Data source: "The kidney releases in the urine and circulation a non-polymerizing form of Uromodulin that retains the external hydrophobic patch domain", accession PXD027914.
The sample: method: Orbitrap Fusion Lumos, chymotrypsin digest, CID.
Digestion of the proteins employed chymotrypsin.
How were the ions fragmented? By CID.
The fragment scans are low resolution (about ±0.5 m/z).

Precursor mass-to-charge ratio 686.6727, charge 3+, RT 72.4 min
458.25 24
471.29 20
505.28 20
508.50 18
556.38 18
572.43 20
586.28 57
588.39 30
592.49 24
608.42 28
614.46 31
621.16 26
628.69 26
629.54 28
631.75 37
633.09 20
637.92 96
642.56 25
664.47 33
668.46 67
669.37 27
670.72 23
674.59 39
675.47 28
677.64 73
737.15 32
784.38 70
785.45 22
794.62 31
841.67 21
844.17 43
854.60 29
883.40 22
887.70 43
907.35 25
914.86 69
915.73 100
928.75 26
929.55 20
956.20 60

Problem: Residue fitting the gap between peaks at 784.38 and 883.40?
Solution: Measured gap 99.02 versus residue mass 99.07: a match to valine (V).

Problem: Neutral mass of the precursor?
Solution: 2056.996 Da, obtained as 3 × (m/z − 1.00728).

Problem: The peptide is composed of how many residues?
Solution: It contains 18 residues.

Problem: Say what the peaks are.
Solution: b11++ or b17+++ at 637.92, y7 at 784.38, b17++ at 956.20, y5 at 586.28, b16++ at 887.70, b15++ at 844.17, b13++ at 737.15, b14++ at 794.62, b10++ at 588.39, y16++ at 907.35, y8 at 883.40, y7 isotope at 785.45, y4 at 471.29, b9++ at 508.50

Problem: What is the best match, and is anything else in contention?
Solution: MISRTPEVTC[+57.0215]VVVDVSHE
Confidence: 0.99
Alternative assignments: none in contention